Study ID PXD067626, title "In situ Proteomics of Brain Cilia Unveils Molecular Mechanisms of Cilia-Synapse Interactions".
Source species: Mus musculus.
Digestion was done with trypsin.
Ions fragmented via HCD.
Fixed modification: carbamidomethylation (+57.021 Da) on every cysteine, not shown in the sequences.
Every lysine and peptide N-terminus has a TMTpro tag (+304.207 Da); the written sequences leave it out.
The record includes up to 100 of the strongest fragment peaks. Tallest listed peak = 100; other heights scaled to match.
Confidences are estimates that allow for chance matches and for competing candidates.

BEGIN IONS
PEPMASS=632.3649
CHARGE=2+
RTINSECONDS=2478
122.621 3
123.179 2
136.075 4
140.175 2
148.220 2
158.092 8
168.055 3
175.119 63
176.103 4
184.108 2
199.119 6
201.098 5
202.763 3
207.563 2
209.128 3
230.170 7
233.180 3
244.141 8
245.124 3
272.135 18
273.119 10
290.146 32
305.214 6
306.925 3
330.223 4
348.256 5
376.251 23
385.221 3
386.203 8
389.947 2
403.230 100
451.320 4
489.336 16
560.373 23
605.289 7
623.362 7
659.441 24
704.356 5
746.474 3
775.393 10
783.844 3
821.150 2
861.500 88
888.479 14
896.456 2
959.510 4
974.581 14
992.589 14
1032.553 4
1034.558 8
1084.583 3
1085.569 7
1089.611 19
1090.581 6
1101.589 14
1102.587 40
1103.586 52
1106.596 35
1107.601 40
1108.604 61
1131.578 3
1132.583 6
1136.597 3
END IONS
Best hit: ALAVSDLN[+0.9840]R (confident, 99%)
Molecular formula: C48[13C]7H95N13[15N]2O18 | Calculated monoisotopic mass: 1262.7155 Da | Cleavages seen: 8 of 8 | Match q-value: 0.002 | Observed mass: 1262.715 Da | Stretches of unproven order: none
Ion assignments: 158.092 [y1-NH3], 175.119 [y1], 272.135 [y2-H2O], 273.119 [y2-NH3], 290.146 [y2], 305.214 [tag ion], 348.256 [a1], 376.251 [b1], 385.221 [y3-H2O], 386.203 [y3-NH3], 403.230 [y3], 489.336 [b2], 560.373 [b3], 605.289 [y5], 623.362 [precursor-H2O²⁺], 659.441 [b4], 704.356 [y6], 746.474 [b5], 775.393 [y7], 861.500 [b6], 888.479 [y8], 974.581 [b7], 1089.611 [b8]